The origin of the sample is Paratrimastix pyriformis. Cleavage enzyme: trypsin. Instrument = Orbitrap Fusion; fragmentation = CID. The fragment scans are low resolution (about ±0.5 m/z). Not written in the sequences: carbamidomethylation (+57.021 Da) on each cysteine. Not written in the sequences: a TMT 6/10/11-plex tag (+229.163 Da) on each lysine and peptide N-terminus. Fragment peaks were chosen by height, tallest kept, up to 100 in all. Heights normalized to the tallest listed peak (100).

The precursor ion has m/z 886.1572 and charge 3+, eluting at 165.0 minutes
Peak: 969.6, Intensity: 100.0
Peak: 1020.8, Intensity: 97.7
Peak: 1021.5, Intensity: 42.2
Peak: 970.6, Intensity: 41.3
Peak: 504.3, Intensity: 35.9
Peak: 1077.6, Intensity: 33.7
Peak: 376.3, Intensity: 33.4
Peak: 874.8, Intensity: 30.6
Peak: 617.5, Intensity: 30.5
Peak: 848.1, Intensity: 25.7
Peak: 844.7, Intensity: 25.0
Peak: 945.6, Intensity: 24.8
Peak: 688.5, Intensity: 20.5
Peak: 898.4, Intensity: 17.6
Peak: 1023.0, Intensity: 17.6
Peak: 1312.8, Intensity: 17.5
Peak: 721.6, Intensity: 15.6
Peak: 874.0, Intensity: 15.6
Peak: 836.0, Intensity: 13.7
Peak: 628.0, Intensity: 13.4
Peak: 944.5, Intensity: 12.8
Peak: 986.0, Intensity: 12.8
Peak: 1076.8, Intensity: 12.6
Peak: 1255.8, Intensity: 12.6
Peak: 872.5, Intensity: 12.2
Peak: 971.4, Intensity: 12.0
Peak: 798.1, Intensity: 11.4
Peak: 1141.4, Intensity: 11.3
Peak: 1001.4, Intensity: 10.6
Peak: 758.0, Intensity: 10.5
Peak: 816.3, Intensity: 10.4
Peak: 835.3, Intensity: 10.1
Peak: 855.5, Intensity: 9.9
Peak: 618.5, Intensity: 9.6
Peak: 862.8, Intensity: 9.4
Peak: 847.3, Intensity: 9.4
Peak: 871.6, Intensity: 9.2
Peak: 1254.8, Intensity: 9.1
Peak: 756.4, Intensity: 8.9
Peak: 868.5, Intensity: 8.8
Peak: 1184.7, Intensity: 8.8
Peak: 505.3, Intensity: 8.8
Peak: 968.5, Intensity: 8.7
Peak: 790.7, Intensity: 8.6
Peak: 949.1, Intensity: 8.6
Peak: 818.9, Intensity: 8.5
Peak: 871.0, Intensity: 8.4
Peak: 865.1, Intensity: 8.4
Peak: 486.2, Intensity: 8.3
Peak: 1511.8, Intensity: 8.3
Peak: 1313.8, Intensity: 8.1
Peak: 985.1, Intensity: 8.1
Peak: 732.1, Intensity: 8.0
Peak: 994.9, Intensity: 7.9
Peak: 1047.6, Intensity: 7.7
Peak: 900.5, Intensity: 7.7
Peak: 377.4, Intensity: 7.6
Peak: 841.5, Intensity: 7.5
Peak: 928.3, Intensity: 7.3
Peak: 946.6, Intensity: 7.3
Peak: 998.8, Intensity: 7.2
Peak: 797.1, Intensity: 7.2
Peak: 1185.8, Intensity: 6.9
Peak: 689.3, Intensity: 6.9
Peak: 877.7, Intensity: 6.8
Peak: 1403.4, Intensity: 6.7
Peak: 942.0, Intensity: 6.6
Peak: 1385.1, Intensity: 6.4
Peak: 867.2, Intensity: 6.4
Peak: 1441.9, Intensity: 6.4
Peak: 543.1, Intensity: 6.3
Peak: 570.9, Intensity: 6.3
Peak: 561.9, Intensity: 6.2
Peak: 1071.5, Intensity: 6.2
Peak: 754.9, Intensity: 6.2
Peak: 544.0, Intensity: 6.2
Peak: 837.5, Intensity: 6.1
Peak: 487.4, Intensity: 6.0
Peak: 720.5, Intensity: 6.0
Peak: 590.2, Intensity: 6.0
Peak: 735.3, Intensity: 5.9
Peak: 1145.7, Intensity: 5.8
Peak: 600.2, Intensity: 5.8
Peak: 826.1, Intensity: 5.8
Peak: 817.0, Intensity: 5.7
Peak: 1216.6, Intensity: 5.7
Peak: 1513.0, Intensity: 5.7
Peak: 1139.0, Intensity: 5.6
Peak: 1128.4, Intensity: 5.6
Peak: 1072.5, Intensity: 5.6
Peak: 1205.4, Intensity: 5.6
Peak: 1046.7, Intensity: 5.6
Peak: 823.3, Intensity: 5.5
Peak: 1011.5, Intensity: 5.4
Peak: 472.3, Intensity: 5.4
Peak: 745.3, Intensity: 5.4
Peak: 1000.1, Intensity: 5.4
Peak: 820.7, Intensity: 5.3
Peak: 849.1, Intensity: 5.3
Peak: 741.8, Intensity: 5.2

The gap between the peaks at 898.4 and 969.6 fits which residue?
It works out to 71.2, which fits alanine (A) (residue mass 71.0).

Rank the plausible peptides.
VAGGGVDLAPGMWASIEQALQK
Reliability: 0.99

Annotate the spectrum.
376.3 → y_1
377.4 → y_1 isotope
504.3 → y_2
505.3 → y_2 isotope
617.5 → y_3
618.5 → y_3 isotope
628.0 → b_12++
688.5 → y_4
689.3 → y_4 isotope
756.4 → b_14++
844.7 → y_13++
898.4 → b_8
945.6 → y_6
946.6 → y_6 isotope
969.6 → b_9
970.6 → b_9 isotope
985.1 → b_18++ or y_16-H2O++
1020.8 → b_19++
1141.4 → b_21++
1145.7 → y_8
1254.8 → b_12
1511.8 → b_14
1513.0 → b_14 isotope